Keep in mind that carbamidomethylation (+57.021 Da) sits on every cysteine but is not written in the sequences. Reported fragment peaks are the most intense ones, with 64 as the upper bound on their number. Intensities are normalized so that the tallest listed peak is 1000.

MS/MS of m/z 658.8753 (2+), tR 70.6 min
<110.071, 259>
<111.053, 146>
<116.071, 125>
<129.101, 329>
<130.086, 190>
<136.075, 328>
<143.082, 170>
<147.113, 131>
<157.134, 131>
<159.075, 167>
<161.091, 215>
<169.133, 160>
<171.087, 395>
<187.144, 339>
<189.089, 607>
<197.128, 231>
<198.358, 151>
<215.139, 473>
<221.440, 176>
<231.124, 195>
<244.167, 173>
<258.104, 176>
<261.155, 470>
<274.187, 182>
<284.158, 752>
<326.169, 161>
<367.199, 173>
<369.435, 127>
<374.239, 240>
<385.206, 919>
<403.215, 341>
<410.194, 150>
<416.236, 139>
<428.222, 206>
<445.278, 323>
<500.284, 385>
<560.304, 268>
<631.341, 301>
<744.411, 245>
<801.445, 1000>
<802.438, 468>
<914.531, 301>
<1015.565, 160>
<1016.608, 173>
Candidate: STLTIGLADALNK 0.50; STITIGLADALNK 0.50
Mass alone cannot separate the I and L versions.
Observed mass: 1315.736 Da
Annotated peaks (top candidate):
| m/z | ion |
|---|---|
| 147.11 | y1 |
| 261.16 | y2 |
| 374.24 | y3 |
| 445.28 | y4 |
| 560.30 | y5 |
| 631.34 | y6 |
| 744.41 | y7 |
| 801.45 | y8 |
| 914.53 | y9 |
| 1015.57 | y10 |
| 189.09 | b2 |
| 403.22 | b4 |
| 129.10 | y1-H2O |
| 130.09 | y1-NH3 |
| 284.16 | b3-H2O |
| 385.21 | b4-H2O |
| 161.09 | a2 |
| 187.14 | int. TL-CO |
| 197.13 | int. TL-H2O |
| 215.14 | int. TL |

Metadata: Species listed for the study: Streptococcus pneumoniae TIGR4 and Streptococcus pneumoniae D39. Sample conditions: strain: D39; genotype: wild type; material: cell lysate; extract: size-exclusion fractions 4-5, >10 kDa, SDS-PAGE band. Protease for the digest: trypsin. The data come from Q Exactive HF.